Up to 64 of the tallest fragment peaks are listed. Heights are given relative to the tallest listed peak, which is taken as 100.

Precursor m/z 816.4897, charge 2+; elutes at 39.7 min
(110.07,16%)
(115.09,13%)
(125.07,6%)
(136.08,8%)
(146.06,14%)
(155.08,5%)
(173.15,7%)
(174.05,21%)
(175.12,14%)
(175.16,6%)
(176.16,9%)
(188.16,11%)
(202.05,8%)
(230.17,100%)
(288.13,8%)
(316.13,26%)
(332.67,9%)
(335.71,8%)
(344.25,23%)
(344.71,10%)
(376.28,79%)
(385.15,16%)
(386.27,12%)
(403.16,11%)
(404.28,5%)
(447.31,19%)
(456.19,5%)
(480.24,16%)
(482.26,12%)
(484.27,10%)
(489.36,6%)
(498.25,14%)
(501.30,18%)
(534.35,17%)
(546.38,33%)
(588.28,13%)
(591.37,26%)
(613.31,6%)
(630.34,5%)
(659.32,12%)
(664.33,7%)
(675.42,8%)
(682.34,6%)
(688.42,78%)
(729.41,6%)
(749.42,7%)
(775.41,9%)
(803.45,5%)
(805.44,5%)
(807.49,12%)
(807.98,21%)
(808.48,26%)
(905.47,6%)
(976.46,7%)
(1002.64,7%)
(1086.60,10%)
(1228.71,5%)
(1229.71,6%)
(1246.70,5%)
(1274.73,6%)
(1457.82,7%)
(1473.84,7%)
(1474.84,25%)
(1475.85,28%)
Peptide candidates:
  (+229.16)-RDELTLEGIK(+229.16)	very high
Modifications: a TMT 6/10/11-plex tag on the N-terminus and a TMT 6/10/11-plex tag on K10 | Intensity explained: 38% | Bond coverage: 7 of 9 | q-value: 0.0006 | Neutral mass: 1630.965 Da
Fragment assignments: {"230.17": "tag ion", "376.28": "y1", "386.27": "b1", "484.27": "b2-NH3", "489.36": "y2", "501.30": "b2", "546.38": "y3", "613.31": "b3-NH3", "630.34": "b3", "675.42": "y4", "807.49": "precursor-H2O^2", "807.98": "precursor-NH3^2", "808.48": "precursor-NH3^2 isotope", "1002.64": "y7", "1086.60": "b7", "1228.71": "y9-H2O", "1229.71": "y9-H2O isotope", "1246.70": "y9"}

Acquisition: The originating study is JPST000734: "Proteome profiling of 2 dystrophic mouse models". Source organism: Mus musculus. The proteins were cleaved with trypsin. Fragment spectra were generated by HCD and measured on Q Exactive.